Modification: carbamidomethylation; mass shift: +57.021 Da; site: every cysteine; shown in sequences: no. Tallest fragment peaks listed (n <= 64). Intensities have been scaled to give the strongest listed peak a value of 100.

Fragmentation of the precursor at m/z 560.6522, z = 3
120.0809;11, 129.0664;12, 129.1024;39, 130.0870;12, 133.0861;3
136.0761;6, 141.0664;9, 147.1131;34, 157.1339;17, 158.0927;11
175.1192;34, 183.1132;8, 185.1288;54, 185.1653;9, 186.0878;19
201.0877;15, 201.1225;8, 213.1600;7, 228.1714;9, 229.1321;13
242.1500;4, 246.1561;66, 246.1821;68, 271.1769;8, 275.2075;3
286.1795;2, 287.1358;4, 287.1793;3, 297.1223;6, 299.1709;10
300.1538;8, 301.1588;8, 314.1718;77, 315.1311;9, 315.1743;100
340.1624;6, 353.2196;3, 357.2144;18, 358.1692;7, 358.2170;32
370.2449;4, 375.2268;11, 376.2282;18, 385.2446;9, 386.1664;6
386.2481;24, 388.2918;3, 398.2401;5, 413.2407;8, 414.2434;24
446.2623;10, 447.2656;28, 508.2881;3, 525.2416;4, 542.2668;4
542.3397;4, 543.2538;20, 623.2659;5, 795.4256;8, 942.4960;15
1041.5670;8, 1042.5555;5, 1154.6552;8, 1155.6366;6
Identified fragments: y1+ (147.1131); y2+ (275.2075); y3+ (388.2918); y6+ (795.4256); y7+ (942.4960); y8+ (1041.5670); y9+ (1154.6552); b2+ (129.0664); b3+ (186.0878); y1-H2O+ (129.1024); y1-NH3+ (130.0870); b7-H2O+ (508.2881); a3+ (158.0927); imm(F) (120.0809); imm(Y) (136.0761)
Matches:
1) GAGGALVLVFYDELKK	very high, 99%
Calculated monoisotopic mass: 1678.9294 Da
Precursor error: +3.2 ppm
Share of listed intensity explained: 19%
Bonds covered: 9 of 15
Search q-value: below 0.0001
Stretches of unproven order: G1-A2, G4-V7, Y11-E13

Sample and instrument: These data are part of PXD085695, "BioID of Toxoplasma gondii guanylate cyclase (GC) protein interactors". Organism of origin: Toxoplasma gondii RH. Recorded for this sample: strain: RH; material: tachyzoites (purified from human foreskin fibroblasts); treatment: biotin 160 µM; time: 18 h; medium: D10 medium on human foreskin fibroblasts; extract: streptavidin pull-down of biotinylated proteins, on-bead trypsin digest. Proteolytic enzyme: trypsin. Mass spectrometer: Q Exactive.